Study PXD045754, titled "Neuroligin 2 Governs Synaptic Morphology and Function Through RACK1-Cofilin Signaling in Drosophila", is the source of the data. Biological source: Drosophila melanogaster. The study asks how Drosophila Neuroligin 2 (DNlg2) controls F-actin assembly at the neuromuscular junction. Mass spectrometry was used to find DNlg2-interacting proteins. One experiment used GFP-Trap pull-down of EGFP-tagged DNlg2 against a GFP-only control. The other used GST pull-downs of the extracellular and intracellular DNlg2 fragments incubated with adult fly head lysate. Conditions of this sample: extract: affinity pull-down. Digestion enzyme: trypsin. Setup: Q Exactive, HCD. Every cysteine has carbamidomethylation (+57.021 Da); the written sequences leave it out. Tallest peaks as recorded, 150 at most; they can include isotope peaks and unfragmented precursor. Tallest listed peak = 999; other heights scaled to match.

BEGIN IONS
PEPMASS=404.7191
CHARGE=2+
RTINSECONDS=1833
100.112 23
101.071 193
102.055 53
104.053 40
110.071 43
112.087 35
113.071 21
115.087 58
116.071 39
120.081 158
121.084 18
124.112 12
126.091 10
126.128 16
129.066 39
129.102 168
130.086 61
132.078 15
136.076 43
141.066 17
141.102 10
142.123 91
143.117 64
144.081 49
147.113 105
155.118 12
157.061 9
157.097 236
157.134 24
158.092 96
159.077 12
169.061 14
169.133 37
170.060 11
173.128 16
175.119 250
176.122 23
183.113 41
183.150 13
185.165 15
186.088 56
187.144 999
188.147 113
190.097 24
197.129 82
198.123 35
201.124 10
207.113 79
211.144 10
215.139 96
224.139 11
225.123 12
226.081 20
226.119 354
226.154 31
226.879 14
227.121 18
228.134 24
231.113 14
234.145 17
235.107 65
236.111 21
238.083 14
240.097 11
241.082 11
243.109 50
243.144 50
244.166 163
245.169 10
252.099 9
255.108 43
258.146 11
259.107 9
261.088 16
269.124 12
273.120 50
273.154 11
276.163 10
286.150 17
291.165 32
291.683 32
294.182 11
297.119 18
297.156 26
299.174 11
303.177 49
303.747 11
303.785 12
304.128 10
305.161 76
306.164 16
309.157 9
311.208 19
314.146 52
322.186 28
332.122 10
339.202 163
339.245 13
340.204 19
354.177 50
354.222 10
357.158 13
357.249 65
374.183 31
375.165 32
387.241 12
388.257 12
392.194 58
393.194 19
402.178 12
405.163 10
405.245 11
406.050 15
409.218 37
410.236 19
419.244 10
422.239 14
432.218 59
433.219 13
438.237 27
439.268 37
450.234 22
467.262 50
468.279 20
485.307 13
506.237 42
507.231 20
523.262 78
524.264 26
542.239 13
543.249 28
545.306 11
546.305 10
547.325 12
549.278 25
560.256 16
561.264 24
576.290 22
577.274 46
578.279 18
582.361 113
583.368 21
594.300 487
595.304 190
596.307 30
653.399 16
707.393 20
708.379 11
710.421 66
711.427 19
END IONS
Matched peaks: a2 = 187.144, y5 = 594.300, y1 = 175.119, y5 13C = 595.304, F immonium = 120.081, a2 13C = 188.147, b2 = 215.139, y1-NH3 = 158.092, b2-H2O = 197.129, y4 = 523.262, y2-NH3 = 305.161, y3-NH3 = 392.194, internal-ANS = 273.120, y5-NH3 = 577.274, internal-ANS-H2O = 255.108, y4-NH3 = 506.237, y3 = 409.218, R-NH3 immonium = 112.087, y5 13C2 = 596.307, y2 = 322.186, y4 13C = 524.264, y1 13C = 176.122, y5-H2O = 576.290, y3-NH3 13C = 393.194, y5-NH3 13C = 578.279, F immonium 13C = 121.084, y2-NH3 13C = 306.164, internal-IAN = 299.174
Leading candidate: TIANSFR [99%]
Chemical formula: C35H57N11O11
Calculated monoisotopic mass: 807.4239 Da
Error: -0.3 ppm
Share of listed intensity explained: 42%
Cleavages seen: 5 of 6
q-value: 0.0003